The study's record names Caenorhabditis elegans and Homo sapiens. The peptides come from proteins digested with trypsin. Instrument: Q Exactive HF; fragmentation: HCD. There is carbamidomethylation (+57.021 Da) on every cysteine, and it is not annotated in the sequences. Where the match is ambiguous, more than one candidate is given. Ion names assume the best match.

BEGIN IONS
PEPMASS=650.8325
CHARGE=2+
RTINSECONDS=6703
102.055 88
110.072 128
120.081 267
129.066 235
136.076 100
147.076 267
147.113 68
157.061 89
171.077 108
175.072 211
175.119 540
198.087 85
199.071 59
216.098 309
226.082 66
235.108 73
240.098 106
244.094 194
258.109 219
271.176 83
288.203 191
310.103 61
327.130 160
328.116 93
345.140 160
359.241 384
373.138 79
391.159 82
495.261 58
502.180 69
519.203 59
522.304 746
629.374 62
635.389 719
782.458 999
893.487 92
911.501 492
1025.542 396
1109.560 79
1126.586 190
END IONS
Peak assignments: 782.458: y6, 522.304: y4, 635.389: y5, 175.119: y1, 911.501: y7, 1025.542: y8, 359.241: y3, 216.098: int. TN, 120.081: F immonium, 147.076: a2, 258.109: b3-18, 175.072: b2, 244.094: int. NE, 288.203: y2, 1126.586: y9, 345.140: int. TNE, 327.130: int. TNE-18, 136.076: Y immonium, 893.487: y7-18, 157.061: b2-18, 102.055: E immonium, 198.087: int. TN-18, 271.176: y2-17, 391.159: int. NEF, 373.138: b4-17, 1109.560: y9-17, 235.108: int. YA, 502.180: b5-17, 226.082: int. NE-18, 519.203: b5, 495.261: int. FLYA
Best match: SSTNEFLYAIR
Confidence: 99%
Formula: C58H89N15O19 | Theoretical neutral mass: 1299.6459 Da | Precursor mass error: +3.5 ppm | Share of listed intensity explained: 89% | Backbone bonds with an ion: 9 of 10 | Source protein: Zinc metalloproteinase nas-34 (hch-1, Q21059) | Position in protein: 111-121 | Organism: Caenorhabditis elegans